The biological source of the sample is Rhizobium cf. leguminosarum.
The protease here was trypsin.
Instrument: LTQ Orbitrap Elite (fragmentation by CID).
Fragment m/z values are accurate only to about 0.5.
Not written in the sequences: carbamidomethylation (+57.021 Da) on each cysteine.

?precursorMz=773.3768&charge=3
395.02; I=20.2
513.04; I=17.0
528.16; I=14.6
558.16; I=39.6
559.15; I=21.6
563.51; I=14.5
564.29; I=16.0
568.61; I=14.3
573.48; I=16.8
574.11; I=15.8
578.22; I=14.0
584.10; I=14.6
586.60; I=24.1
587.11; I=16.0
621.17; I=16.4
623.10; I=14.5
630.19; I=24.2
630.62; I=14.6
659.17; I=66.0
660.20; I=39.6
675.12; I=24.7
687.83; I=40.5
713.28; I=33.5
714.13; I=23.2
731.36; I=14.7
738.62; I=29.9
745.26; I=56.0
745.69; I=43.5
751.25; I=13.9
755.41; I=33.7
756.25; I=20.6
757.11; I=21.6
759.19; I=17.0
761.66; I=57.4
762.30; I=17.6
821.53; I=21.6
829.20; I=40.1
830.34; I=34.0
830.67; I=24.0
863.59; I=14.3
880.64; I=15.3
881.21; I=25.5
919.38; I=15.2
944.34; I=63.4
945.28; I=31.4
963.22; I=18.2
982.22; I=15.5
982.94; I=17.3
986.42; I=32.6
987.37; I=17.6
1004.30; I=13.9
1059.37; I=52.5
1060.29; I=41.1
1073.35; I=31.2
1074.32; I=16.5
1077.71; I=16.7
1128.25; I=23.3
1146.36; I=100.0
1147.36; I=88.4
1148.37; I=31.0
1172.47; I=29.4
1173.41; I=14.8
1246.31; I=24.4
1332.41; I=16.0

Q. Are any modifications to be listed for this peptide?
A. Nope.

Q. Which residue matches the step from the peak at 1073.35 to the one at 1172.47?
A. Peak-to-peak difference 99.12; matches valine (V), residue mass 99.07.

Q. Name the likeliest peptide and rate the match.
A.
1. VKGDLAESWSVSDDGLTYTFK (confidence 99%)

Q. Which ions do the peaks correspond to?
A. y3 395.02, b5 513.04, b10-H2O 2+ 528.16, y4 558.16, y10 2+ 574.11, b6 584.10, b11 2+ 586.60, b12-H2O 2+ 621.17, y11 2+ 623.10, b12 2+ 630.19, y5 659.17, b13 2+ 687.83, b7 713.28, b14 2+ 745.26, y7 829.20, y8 944.34, y8 isotope 945.28, b9 986.42, b9 isotope 987.37, y9 1059.37, y9 isotope 1060.29, b10 1073.35, b10 isotope 1074.32, y10 1146.36, y10 isotope 1147.36, b11 1172.47, b11 isotope 1173.41, y12 1332.41

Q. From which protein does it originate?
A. ABC transporter substrate-binding protein (A4U53_34440, A0A179BBV8, Rhizobium leguminosarum), residues 82 to 102 (shared; other genes: 19).